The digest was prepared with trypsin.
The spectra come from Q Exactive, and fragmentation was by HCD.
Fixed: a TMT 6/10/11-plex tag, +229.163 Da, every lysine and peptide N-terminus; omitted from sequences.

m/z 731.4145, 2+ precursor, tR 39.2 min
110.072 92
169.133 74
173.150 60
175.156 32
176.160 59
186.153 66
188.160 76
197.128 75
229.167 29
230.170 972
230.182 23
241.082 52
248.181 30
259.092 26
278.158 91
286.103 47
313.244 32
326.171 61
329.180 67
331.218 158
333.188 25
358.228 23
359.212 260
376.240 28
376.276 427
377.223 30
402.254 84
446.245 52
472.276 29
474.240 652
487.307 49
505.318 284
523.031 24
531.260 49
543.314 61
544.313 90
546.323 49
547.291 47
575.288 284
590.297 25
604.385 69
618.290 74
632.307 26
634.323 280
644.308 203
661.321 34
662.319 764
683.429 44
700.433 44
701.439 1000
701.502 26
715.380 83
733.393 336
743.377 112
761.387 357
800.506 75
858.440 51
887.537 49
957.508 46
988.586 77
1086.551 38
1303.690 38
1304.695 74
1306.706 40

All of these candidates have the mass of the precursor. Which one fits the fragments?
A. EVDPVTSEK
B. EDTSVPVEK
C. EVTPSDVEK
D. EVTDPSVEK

Selected: B, EDTSVPVEK. Tally of matched b and y ions: 5 for A, 15 for B, 7 for C and 7 for D.

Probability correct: 99%
Marked peaks:
376.276 y1
505.318 y2
604.385 y3
701.439 y4
800.506 y5
887.537 y6
988.586 y7
359.212 b1
474.240 b2
575.288 b3
662.319 b4
761.387 b5
858.440 b6
957.508 b7
1086.551 b8
487.307 y2-H2O
683.429 y4-H2O
644.308 b4-H2O
743.377 b5-H2O
331.218 a1
446.245 a2
547.291 a3
634.323 a4
733.393 a5
169.133 int(VP-CO)
197.128 int(VP)
326.171 int(PVE)
230.170 tag ion